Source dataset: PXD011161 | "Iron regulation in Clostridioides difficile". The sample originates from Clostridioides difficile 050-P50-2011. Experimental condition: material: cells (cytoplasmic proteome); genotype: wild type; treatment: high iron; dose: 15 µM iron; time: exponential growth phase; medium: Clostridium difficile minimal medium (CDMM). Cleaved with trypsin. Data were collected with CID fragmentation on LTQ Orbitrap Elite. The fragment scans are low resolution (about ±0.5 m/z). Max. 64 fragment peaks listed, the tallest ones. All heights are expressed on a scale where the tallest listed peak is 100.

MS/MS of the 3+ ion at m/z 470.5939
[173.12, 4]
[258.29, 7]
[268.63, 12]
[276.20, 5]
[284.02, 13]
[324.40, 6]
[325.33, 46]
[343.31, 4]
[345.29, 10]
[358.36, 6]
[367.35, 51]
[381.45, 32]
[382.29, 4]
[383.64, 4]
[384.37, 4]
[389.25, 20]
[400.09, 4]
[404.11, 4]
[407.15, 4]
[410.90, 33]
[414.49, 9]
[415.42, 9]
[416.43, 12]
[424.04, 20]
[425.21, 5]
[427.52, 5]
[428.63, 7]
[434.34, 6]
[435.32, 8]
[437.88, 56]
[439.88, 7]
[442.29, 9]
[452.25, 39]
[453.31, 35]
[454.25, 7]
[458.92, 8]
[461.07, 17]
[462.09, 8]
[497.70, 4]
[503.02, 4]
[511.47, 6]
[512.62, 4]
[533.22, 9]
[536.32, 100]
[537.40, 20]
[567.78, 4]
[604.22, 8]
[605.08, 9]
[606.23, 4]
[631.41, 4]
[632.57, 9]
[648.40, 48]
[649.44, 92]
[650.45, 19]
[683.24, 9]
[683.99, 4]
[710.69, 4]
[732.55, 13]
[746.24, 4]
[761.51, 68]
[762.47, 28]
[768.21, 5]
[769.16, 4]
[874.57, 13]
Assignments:
- y2+ +EK, 276.20
- y3+ +I, 389.25
- y4+ +F, 536.32
- y4++, 268.63
- y5+ +I, 649.44
- b5+, 533.22
- b6+ +D, 648.40
- b7+ +I, 761.51
- b7++, 381.45
- b8+ +I, 874.57
- b8++, 437.88
- b9++ +F, 511.47
- b11++ or y11-H2O++, 632.57
- y4+ M+1, 537.40
- y5+ M+1, 650.45
Top candidate: KAFGEDIIFIEK, probability 99%
Formula: C67H104N14O19; Monoisotopic mass: 1408.7602 Da; Mass error: -0.2 ppm; Matched intensity: 49%; Backbone bonds with an ion: 6 of 11; Precursor neutral mass: 1408.760 Da; Residues the ladder does not order: K1-E5, E11-K12